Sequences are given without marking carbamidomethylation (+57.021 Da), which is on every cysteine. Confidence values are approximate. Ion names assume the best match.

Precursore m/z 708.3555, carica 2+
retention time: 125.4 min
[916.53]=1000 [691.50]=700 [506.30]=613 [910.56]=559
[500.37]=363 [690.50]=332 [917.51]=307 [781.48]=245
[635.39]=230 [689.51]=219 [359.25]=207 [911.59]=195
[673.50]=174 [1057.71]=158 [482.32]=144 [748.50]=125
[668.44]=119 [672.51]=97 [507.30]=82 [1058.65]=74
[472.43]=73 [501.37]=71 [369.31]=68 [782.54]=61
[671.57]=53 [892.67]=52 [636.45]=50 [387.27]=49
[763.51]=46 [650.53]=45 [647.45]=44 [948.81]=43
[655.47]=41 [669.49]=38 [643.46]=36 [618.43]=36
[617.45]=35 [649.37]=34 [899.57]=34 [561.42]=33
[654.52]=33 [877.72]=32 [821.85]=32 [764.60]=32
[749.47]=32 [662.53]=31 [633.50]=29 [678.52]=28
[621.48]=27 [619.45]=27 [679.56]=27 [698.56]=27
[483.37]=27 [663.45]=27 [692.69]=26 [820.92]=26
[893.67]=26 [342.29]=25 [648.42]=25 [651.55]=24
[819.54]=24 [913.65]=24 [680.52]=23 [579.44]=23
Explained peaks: none made
First choice: unknown
Neutral mass: 1414.696 Da

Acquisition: Species sampled: Homo sapiens. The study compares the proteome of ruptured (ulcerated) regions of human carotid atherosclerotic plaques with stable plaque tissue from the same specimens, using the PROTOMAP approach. Sample details: material: carotid atherosclerotic plaque tissue; clinical group: carotid atherosclerosis; method: SDS-PAGE in-gel tryptic digest, label-free LC-MS/MS; fraction: gel band 1. Peptides were generated by digestion with trypsin. The spectra were recorded with CID fragmentation. Fragments were measured at unit resolution, so match them within 0.5 m/z.